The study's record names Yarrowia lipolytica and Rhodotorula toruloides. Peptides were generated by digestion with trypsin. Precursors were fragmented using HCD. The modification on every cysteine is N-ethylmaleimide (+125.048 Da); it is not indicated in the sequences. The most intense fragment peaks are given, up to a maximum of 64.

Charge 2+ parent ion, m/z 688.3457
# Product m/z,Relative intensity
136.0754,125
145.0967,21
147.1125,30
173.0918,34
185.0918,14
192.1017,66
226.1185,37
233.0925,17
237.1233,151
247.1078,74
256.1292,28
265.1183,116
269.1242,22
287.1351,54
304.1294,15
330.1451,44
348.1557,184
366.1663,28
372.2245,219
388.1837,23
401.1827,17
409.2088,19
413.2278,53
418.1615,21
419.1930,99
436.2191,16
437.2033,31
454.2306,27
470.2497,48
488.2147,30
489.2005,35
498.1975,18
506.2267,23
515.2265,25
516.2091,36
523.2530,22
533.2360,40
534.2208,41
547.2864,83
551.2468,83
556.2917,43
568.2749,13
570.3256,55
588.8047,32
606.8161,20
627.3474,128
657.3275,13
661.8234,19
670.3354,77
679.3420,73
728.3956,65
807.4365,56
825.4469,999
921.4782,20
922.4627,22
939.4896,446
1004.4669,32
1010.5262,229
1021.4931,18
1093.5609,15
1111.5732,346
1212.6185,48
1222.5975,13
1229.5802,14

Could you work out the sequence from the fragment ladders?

Precursor m/z 688.3457, charge 2+, neutral mass 1374.677 Da.

y-ion series, C-terminus onward, starting at 19.018 (water plus a proton):
y1 147.1125: +128.0947 = K
y3 372.2245: +225.1120 = maybe P + Q; order not shown
y5 570.3256: +198.1011 = maybe P + T; order not shown
y6 627.3474: +57.0218 = G
y7 728.3956: +101.0482 = T
y8 825.4469: +97.0513 = P
y9 939.4896: +114.0427 = N
y10 1010.5262: +71.0366 = A
y11 1111.5732: +101.0470 = T
y12 1212.6185: +101.0453 = T
Last y -> MH+ (whole peptide): 163.07 = Y

b ladder, read from the N-terminal end, beginning with a proton (1.007):
b2 265.1183: +264.1110 = maybe T + Y; order not shown
b3 366.1663: +101.0480 = T
b4 437.2033: +71.0370 = A
b5 551.2468: +114.0435 = N
b 1004.4669: +453.2201 = a gap (residues unknown)
b 1229.5802: +225.1133 = maybe P + Q; order not shown
From the end of the b ladder to the whole peptide (MH+, less water): 128.09 = K

Combined: YTTANPTG(198.1011 Da)(225.1133 Da)K. These steps give only the mass of each gap.

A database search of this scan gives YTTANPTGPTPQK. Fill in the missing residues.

PT accounts for the 198.1011 gap (calc. 198.100).
PQ accounts for the 225.1133 gap (calc. 225.111).
Total: 1374.678 Da calculated, 1374.677 Da from the precursor.

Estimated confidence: near certain, 99%
Fragment annotation: {"imm. Y": 136.0754, "internal TA-CO": 145.0967, "y1": 147.1125, "internal TA": 173.0918, "internal PQ": 226.1185, "a2": 237.1233, "b2-H2O": 247.1078, "internal PTG": 256.1292, "b2": 265.1183, "internal TAN-H2O": 269.1242, "internal TAN": 287.1351, "b3-H2O": 348.1557, "b3": 366.1663, "y3": 372.2245, "internal TTAN": 388.1837, "a4": 409.2088, "y8++": 413.2278, "b4-H2O": 419.1930, "b4": 437.2033, "internal PTGPT": 454.2306, "y9++": 470.2497, "a5": 523.2530, "b5-H2O": 533.2360, "b5-NH3": 534.2208, "y11-H2O++": 547.2864, "b5": 551.2468, "y11++": 556.2917, "y5": 570.3256, "y12++": 606.8161, "y6": 627.3474, "p-H2O++": 679.3420, "y7": 728.3956, "y8-H2O": 807.4365, "y8": 825.4469, "y9-H2O": 921.4782, "y9-NH3": 922.4627, "y9": 939.4896, "b10": 1004.4669, "y10": 1010.5262, "y11-H2O": 1093.5609, "y11": 1111.5732, "y12": 1212.6185, "b12": 1229.5802}